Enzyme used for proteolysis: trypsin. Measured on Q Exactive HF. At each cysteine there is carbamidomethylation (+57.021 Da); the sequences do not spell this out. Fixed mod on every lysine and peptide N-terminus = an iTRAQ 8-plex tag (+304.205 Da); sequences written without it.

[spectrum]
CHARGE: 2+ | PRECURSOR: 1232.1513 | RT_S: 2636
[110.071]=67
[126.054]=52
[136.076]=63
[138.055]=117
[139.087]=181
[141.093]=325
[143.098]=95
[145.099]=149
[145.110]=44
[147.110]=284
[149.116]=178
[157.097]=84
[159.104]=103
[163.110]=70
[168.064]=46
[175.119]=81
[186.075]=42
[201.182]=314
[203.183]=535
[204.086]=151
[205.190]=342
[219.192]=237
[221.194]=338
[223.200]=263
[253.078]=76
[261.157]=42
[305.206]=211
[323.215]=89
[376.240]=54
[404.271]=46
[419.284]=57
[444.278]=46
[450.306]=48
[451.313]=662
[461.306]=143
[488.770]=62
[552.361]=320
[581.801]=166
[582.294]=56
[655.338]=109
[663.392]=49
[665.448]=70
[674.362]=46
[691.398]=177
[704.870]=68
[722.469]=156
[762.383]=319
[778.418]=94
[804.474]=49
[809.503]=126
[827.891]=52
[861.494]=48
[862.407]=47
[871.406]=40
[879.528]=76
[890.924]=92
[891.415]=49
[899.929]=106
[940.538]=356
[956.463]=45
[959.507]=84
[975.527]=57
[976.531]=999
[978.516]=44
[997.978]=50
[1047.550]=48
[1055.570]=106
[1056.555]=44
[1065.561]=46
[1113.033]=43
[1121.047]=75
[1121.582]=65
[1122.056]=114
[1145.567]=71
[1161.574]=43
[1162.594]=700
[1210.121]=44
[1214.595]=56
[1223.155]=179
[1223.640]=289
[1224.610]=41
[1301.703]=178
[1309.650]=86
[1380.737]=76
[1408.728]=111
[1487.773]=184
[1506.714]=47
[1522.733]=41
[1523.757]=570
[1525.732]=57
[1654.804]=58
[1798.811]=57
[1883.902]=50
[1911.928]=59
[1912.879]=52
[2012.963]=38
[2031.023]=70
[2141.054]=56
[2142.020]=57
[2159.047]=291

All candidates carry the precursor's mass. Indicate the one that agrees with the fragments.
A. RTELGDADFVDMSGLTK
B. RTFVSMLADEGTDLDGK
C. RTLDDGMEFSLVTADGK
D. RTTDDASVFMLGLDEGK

A, peptide RTELGDADFVDMSGLTK. In terms of matched b and y ions, the counts are 29 for A, 3 for B, 3 for C and 3 for D.

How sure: confident, 99%
Assigned peaks:
976.531  b(6)
1162.594  b(8)
451.313  y(1)
1523.757  b(11)
940.538  y(6)
552.361  y(2)
762.383  b(11)^2
1223.640  precursor-NH3^2
1487.773  y(11)
1223.155  precursor-H2O^2
1301.703  y(9)
691.398  b(3)
581.801  b(8)^2
722.469  y(4)
461.306  b(1)
809.503  y(5)
1408.728  b(10)
655.338  b(9)^2
899.929  b(14)^2
1055.570  y(7)
890.924  b(14)-H2O^2
1309.650  b(9)
959.507  b(6)-NH3
1380.737  a(10)
1145.567  b(8)-NH3
665.448  y(3)
704.870  b(10)^2
1911.928  b(15)
1654.804  b(12)
827.891  b(12)^2
997.978  b(16)-H2O^2
1883.902  y(15)-H2O
891.415  b(14)-NH3^2
804.474  b(4)
1047.550  b(7)
861.494  b(5)
862.407  b(13)-H2O^2
1506.714  b(11)-NH3
674.362  b(3)-NH3
956.463  b(15)^2
871.406  b(13)^2
2012.963  b(16)